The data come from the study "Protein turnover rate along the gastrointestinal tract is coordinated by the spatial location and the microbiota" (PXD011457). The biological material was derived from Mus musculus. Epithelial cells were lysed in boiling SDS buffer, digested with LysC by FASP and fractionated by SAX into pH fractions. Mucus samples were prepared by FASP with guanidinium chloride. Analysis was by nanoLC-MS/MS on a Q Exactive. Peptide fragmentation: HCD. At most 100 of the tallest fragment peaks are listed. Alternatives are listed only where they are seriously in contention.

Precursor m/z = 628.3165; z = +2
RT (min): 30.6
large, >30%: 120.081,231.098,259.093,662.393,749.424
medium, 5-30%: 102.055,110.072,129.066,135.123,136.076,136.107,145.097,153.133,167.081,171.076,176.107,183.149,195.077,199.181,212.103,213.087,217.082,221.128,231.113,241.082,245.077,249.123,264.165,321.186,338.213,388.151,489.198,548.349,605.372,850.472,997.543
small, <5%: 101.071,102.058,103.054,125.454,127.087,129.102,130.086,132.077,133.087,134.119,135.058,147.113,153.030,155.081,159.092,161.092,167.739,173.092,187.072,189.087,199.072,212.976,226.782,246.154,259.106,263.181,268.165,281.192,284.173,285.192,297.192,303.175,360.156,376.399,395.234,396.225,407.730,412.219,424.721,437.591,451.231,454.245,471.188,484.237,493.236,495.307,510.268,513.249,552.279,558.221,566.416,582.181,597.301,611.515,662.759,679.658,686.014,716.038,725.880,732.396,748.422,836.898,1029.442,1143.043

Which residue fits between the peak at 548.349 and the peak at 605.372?
They sit 57.023 apart, and that matches glycine (G) (residue mass 57.021).

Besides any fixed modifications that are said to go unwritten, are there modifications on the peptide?
Yes, it carries a heavy SILAC label on K12.

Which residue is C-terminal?
Lysine [K].

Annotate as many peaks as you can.
153.13 is y1 +K[+6.0201] | 281.19 is y2 +Q | 338.21 is y3 +G | 548.35 is y5 +PL | 605.37 is y6 +G | 662.39 is y7 +G | 749.42 is y8 +S | 850.47 is y9 +T | 997.54 is y10 +F | 259.09 is b2 +EE | 135.12 is y1-H2O | 136.11 is y1-NH3 | 263.18 is y2-H2O | 264.17 is y2-NH3 | 321.19 is y3-NH3 | 732.40 is y8-NH3 | 241.08 is b2-H2O | 388.15 is b3-H2O | 489.20 is b4-H2O | 102.06 is a1 | 231.10 is a2 | 127.09 is internal GP-CO | 155.08 is internal GP | 161.09 is internal TS-CO | 171.08 is internal TS-H2O | 189.09 is internal TS | 212.10 is internal GGP | 221.13 is internal FT-CO | 231.11 is internal FT-H2O | 249.12 is internal FT | 268.17 is internal GPL | 396.23 is internal PLGQ | 101.07 is imm. Q | 120.08 is imm. F

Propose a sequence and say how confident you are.
#1 EEFTSGGPLGQK[+6.0201]: 99%

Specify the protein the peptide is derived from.
Platelet-activating factor acetylhydrolase IB subunit beta (Pafah1b1, P63005), residues 77 to 88.

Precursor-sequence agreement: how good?
Error in ppm: -0.2 (calculated m/z 628.3167).

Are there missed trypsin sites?
Missed sites: 0.

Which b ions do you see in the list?
b2.